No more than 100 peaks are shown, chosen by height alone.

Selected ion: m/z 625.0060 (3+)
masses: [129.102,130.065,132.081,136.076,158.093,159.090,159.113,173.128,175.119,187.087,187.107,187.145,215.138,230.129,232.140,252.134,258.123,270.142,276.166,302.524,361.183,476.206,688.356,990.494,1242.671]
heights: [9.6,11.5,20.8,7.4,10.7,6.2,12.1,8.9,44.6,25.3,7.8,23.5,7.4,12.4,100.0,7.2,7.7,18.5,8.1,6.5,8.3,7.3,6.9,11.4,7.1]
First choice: VSTITEADRIVVLEDGR
Conf.: 0.90
Chemical formula: C79H137N23O29
Matched intensity: 62%
Neutral mass: 1871.996 Da
Order not shown by the fragments: V1-S2, T3-E6, A7-V11, V12-L13, E14-D15
Peak labels:
232.14  y2
175.12  y1
187.15  TI-CO internal
270.14  b3-H2O
159.11  a2
158.09  y1-NH3
187.11  b2
215.14  TI internal
476.21  y4
1242.67  y11
688.36  y6

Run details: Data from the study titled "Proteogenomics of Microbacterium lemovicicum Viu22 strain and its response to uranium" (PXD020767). Species of origin: Microbacterium sp. LEw-1055. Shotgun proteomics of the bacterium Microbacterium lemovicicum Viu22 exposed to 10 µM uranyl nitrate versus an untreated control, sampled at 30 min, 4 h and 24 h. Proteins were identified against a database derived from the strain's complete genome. The sample: strain: Viu22. Proteolysis: trypsin. The instrument in this experiment was Q Exactive HF.